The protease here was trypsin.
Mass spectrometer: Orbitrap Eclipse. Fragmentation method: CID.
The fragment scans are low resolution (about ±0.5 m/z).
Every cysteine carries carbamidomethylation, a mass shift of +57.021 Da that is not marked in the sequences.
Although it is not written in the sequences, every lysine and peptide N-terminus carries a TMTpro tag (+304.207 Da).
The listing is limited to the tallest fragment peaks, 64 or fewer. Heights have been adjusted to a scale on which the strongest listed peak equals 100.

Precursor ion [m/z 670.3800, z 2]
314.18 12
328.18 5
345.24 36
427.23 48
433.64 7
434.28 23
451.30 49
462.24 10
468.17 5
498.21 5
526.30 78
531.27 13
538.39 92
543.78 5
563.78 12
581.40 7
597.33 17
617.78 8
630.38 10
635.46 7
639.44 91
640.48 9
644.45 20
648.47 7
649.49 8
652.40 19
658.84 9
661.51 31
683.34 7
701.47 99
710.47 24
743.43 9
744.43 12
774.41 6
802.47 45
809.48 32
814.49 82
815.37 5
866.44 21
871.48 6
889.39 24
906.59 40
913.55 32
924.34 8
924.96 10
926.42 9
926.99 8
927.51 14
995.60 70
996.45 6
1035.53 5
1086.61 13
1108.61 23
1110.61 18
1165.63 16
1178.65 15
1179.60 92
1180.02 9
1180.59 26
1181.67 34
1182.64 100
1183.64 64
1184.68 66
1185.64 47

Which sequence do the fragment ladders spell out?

In neutral form, the 2+ precursor at m/z 670.3800 has a mass of 1338.745 Da.

y series, C-terminal residue first, counted from water plus a proton (19.018):
y? 345.24: +326.22 = tentatively Y + Y
y? 531.27: +186.03 = a gap (could be W, or A + D, or E + G, or S + V, in either order)
y? 630.38: +99.11 = V
y? 743.43: +113.05 = L/I
y? 906.59: +163.16 = Y
Remaining mass between the last y ion and MH+: 433.16 = E with the terminal +304.21

b ladder as read from the N-terminus, with a proton (1.007) as the base:
b1 434.28: +433.27 = E with the terminal +304.21
b2 597.33: +163.05 = Y
b3 710.47: +113.14 = L/I
b4 809.48: +99.01 = V
b5 866.44: +56.96 = G
b6 995.60: +129.16 = E
b7 1108.61: +113.01 = L/I
b8 1165.63: +57.02 = G
How far from the last b ion to MH+ minus water? 156.11 = R

The peptide EYLVGELGR is the match, with a theoretical mass of 1338.747 Da. The mass differences alone cannot distinguish L from I.

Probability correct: 99%
Assignments:
328.18 → y3-NH3
345.24 → y3
434.28 → b1
531.27 → y5
597.33 → b2
630.38 → y6
661.51 → p-H2O^2+
710.47 → b3
743.43 → y7
809.48 → b4
866.44 → b5
906.59 → y8
995.60 → b6
996.45 → b6 isotope
1108.61 → b7
1165.63 → b8